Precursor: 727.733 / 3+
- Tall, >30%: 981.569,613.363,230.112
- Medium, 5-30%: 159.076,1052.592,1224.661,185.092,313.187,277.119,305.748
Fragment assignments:
ion	m/z
y(6)	613.363
y(10)	981.569
b(2)	159.076
b(3)	230.112
internal-PS	185.092
internal-PSK	313.187
Peptide: TGAVTNGAATITAAPTAVPSKGPK (tentative)
Measured neutral mass: 2180.177 Da

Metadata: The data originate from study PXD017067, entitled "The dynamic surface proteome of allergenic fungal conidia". The peptides result from digestion with trypsin. Measurements were performed with Q Exactive as the instrument.